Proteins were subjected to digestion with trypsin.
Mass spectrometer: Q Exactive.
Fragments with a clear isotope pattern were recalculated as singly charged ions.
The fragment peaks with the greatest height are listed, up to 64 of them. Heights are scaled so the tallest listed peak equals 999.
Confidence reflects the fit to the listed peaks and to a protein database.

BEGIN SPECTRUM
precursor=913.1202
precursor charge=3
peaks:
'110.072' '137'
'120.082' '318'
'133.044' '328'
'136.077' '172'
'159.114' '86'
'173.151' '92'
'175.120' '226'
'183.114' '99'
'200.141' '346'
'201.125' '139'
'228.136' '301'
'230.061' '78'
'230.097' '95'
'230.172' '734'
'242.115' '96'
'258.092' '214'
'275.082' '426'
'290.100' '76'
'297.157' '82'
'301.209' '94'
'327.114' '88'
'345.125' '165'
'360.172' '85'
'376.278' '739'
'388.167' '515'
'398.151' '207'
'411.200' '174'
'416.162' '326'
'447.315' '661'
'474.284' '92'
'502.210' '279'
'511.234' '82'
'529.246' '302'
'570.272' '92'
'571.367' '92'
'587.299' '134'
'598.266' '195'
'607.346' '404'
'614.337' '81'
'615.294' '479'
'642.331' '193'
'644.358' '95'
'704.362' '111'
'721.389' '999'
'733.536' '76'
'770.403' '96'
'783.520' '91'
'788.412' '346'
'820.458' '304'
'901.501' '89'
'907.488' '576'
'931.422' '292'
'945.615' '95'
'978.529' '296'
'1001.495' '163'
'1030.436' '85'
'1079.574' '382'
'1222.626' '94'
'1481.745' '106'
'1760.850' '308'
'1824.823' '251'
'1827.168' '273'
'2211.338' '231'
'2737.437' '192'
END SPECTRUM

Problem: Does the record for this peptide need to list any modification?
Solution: Yes, carbamidomethylation on C3, carbamidomethylation on C7, carbamidomethylation on C21 and a TMT 6/10/11-plex tag on K23.

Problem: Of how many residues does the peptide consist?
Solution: 23 residues long.

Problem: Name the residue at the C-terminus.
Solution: K, that is, lysine.

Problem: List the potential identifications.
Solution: NLC[+57.0215]NIPC[+57.0215]SALLSSDITASVNC[+57.0215]AK[+229.1629] - confident, 99%

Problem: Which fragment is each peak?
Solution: 133.04 (Imm-C(cam)) | 183.11 (int LS-H2O) | 200.14 (a2) | 201.13 (int LS) | 228.14 (b2) | 230.10 (int PC[+57.0215]-CO) | 230.17 (cleaved tag) | 258.09 (int PC[+57.0215]) | 275.08 (int C[+57.0215]N) | 290.10 (int SSD) | 327.11 (int PC[+57.0215]S-H2O) | 345.13 (int PC[+57.0215]S) | 360.17 (a3) | 376.28 (y1) | 388.17 (b3) | 416.16 (int PC[+57.0215]SA) | 447.32 (y2) | 502.21 (b4) | 529.25 (int PC[+57.0215]SAL) | 587.30 (a5) | 598.27 (b5-NH3) | 607.35 (y3) | 615.29 (b5) | 642.33 (int PC[+57.0215]SALL) | 704.36 (y4-NH3) | 721.39 (y4) | 820.46 (y5) | 907.49 (y6) | 978.53 (y7) | 1079.57 (y8) | 1481.75 (y12)

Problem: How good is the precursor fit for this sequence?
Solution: Compared with the calculated m/z (913.1222), the error amounts to -2.2 ppm.

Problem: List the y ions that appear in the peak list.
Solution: y1, y2, y3, y4, y5, y6, y7, y8 and y12.

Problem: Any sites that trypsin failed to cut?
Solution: No missed cleavages.

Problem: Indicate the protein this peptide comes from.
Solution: Lysozyme C (LYZ, P00698, Gallus gallus), residues 92 to 114.